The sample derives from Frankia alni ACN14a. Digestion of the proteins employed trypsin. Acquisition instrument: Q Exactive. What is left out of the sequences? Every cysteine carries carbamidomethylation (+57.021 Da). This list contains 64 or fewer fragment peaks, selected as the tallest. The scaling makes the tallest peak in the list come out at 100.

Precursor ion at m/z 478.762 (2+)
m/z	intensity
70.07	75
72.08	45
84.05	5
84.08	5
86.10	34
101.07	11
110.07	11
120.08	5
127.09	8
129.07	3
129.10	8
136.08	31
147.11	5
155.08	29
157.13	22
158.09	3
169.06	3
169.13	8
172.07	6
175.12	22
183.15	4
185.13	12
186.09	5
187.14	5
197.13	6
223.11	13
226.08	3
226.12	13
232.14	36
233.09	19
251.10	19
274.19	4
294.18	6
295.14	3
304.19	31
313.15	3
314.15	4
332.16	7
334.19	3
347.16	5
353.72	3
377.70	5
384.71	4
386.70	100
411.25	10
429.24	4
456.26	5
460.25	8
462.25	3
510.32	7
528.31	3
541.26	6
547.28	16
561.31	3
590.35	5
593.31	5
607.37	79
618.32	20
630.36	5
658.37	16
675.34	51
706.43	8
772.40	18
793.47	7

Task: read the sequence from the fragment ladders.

Precursor: m/z 478.762; charge: 2+; neutral mass: 955.509 Da.

y ladder (C-terminus first), start = water + proton (19.018):
y1 175.12: +156.10 = R
y2 232.14: +57.02 = G
y3 347.16: +115.02 = D
y4 460.25: +113.09 = L/I
y5 547.28: +87.03 = S
y6 618.32: +71.04 = A
y7 675.34: +57.02 = G
y8 772.40: +97.06 = P
Last y ion to MH+: 184.12 = a gap that fits A + L/I (order open)

Sequence with mass gaps: {184.12}PGASLDGR. Read L as L or I.

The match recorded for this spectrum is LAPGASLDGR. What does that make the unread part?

184.12: LA, 184.121 by calculation
The peptide's calculated mass is 955.509 Da.

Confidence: near certain
Annotation: y1 = 175.12 | y2 = 232.14 | y3 = 347.16 | y4 = 460.25 | y5 = 547.28 | y6 = 618.32 | y7 = 675.34 | y8 = 772.40 | y8^2 = 386.70 | b2 = 185.13 | y1-NH3 = 158.09 | y8-H2O^2 = 377.70 | a2 = 157.13 | GA-CO internal = 101.07 | PG-CO internal = 127.09 | GA internal = 129.07 | PG internal = 155.08 | APG internal = 226.12 | PGAS internal = 313.15 | imm P = 70.07 | imm L/I = 86.10